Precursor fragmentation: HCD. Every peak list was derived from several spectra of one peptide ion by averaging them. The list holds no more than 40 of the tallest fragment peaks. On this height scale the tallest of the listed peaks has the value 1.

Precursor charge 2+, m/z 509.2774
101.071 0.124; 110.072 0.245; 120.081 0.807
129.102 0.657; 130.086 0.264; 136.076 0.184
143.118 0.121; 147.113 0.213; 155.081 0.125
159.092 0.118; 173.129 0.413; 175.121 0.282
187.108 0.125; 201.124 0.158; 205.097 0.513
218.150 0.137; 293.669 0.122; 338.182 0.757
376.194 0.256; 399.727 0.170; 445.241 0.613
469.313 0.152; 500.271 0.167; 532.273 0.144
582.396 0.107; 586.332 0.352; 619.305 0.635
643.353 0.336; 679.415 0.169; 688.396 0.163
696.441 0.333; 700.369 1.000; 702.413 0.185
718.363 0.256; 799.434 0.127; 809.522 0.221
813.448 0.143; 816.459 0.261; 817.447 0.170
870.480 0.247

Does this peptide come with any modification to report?
Modifications to report: none.

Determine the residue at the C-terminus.
Arginine (R)

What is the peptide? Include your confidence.
FGLGGPIGSGR, probability 99%

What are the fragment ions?
- y(1) +R, 175.121
- y(4) +GSG, 376.194
- y(6) +PI, 586.332
- y(6)++, 293.669
- y(7) +G, 643.353
- y(8) +G, 700.369
- y(10) +GL, 870.480
- b(2) +FG, 205.097
- prec-H2O++, 500.271
- F immonium, 120.081

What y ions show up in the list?
y1, y4, y6, y7, y8 and y10.

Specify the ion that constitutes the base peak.
m/z 700.369 is assigned as y(8), that is, the last 8 residues (GGPIGSGR), charge 1+.

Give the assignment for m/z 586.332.
You are looking at y(6) at m/z 586.332, which corresponds to the last 6 residues (PIGSGR), charge 1+.